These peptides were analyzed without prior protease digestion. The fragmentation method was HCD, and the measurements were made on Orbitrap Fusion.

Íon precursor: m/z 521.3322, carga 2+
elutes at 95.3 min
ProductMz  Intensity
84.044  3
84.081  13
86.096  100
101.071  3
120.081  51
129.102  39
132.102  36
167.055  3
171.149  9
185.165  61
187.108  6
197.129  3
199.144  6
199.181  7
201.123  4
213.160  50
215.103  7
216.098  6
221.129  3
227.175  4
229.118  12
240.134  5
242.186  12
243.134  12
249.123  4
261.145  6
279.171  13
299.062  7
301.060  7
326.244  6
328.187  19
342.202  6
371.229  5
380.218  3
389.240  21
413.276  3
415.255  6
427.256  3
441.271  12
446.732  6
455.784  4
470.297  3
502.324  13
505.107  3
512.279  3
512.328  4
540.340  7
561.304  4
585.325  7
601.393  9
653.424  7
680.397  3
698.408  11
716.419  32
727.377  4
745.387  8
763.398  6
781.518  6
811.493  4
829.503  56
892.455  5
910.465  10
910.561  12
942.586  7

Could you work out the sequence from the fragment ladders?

The 2+ precursor ion, m/z 521.3322, has neutral mass 1040.650 Da.

y series, read from the C-terminus, beginning at water plus a proton (19.018):
y1 132.102: +113.084 = L/I
y2 261.145: +129.043 = E
y3 389.240: +128.095 = K
y4 502.324: +113.084 = L/I
y5 601.393: +99.069 = V
y6 716.419: +115.026 = D
y7 829.503: +113.084 = L/I
y8 942.586: +113.083 = L/I
From the last y ion to the intact peptide (MH+): 99.07 = V

b series, reading in from the N-terminus, initial value a proton (1.007):
b2 213.160: +212.153 = a gap that could be L/I + V
b3 326.244: +113.084 = L/I
b4 441.271: +115.027 = D
b5 540.340: +99.069 = V
b6 653.424: +113.084 = L/I
b7 781.518: +128.094 = K
b8 910.561: +129.043 = E
Subtracting water and the last b ion from MH+: 113.09 = L/I

The matched sequence, VLIDVLKEL, has a theoretical mass of 1040.648 Da. Caveat: nothing in these steps tells L from I.

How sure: high
Identified fragments: 132.102 [y1+] | 261.145 [y2+] | 389.240 [y3+] | 502.324 [y4+] | 601.393 [y5+] | 716.419 [y6+] | 829.503 [y7+] | 415.255 [y7++] | 942.586 [y8+] | 213.160 [b2+] | 326.244 [b3+] | 441.271 [b4+] | 540.340 [b5+] | 653.424 [b6+] | 781.518 [b7+] | 910.561 [b8+] | 455.784 [b8++] | 243.134 [y2-H2O+] | 371.229 [y3-H2O+] | 698.408 [y6-H2O+] | 811.493 [y7-H2O+] | 185.165 [a2+] | 413.276 [a4+] | 512.328 [precursor-H2O++] | 187.108 [int(DV-CO)] | 199.181 [int(LI-CO)] | 201.123 [int(ID-CO)] | 215.103 [int(DV)] | 227.175 [int(LI)] | 229.118 [int(ID)] | 242.186 [int(LK)] | 328.187 [int(IDV)] | 342.202 [int(LID)] | 470.297 [int(VLKE)] | 84.044 [immonium E-H2O] | 84.081 [immonium K-NH3] | 86.096 [immonium L/I]